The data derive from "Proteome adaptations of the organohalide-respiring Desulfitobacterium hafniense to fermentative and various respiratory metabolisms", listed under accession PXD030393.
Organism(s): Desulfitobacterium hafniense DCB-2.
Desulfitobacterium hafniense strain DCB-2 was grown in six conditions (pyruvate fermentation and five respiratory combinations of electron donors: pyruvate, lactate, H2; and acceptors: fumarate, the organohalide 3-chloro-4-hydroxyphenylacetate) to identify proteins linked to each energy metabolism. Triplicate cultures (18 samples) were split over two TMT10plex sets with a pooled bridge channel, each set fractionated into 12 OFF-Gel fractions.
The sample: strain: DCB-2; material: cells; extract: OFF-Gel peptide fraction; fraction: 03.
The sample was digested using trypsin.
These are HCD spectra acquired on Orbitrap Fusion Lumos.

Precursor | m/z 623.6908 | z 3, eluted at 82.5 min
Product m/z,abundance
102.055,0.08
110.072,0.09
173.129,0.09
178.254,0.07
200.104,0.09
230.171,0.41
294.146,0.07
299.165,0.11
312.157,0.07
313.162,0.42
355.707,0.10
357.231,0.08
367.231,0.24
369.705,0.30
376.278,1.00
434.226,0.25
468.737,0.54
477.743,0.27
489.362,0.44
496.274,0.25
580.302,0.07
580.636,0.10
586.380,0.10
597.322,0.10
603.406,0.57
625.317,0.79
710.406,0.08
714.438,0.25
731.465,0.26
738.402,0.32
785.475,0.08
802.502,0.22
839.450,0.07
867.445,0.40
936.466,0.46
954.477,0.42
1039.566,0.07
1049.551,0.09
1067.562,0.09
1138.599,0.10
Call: [TMT6plex]-HEELESLAQNIK[TMT6plex]
Assignment confidence: 99%
Molecular formula: C76[13C]8H139N19[15N]2O26 | Precursor mass error: +5.2 ppm | Bond coverage: 11 of 11 | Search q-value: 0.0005 | From protein: Saccharopine dehydrogenase (Dhaf_1555, B8FP80) | Protein's organism: Desulfitobacterium hafniense | Termini: one end was not made by the enzyme | Stretches of unproven order: none
Marked peaks:
102.055 imm. E
110.072 imm. H
200.104 AQ internal
230.171 whole tag
313.162 b3^2
367.231 b1
369.705 b4^2
376.278 y1
434.226 b5^2
468.737 b6-18^2
477.743 b6^2
489.362 y2
496.274 b2
586.380 y3-17
597.322 a3
603.406 y3
625.317 b3
710.406 a4
714.438 y4-17
731.465 y4
738.402 b4
785.475 y5-17
802.502 y5
839.450 a5
867.445 b5
936.466 b6-18
954.477 b6
1039.566 a7
1049.551 b7-18
1067.562 b7
1138.599 b8